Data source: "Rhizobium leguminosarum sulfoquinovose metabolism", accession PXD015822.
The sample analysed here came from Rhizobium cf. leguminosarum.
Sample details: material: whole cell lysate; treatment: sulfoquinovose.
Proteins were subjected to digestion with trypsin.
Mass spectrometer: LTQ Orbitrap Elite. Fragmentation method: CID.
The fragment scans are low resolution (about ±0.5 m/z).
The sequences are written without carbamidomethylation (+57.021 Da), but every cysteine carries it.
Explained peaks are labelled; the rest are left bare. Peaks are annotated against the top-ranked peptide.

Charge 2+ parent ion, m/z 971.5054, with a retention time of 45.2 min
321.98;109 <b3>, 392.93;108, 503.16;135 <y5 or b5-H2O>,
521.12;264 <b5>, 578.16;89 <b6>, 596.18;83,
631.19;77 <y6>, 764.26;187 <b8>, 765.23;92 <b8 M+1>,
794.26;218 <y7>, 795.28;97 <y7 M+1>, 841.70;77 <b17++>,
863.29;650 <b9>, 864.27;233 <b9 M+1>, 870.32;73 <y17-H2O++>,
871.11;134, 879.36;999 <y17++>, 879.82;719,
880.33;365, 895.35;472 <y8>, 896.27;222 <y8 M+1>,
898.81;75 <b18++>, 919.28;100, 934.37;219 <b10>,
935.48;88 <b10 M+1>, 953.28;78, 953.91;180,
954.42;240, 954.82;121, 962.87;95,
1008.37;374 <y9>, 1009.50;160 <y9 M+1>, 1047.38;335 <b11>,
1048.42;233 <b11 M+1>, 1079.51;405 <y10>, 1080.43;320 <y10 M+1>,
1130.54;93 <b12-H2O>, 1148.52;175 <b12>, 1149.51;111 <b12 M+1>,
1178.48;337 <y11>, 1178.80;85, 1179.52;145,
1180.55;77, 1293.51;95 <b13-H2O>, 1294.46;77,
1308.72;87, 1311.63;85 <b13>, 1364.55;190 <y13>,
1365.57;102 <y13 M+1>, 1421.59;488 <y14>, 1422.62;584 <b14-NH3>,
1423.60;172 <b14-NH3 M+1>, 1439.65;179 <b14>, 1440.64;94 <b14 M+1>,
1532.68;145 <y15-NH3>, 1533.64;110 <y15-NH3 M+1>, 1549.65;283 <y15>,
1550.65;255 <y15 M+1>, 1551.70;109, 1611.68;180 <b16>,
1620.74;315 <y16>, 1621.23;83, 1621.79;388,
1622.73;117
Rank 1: AIHAQGGEVALTYQGDALK, 0.99
Intensity explained: 75% | Precursor neutral mass: 1940.996 Da | Residues whose order the peaks leave open: A1-I2, G7-E8, G15-D16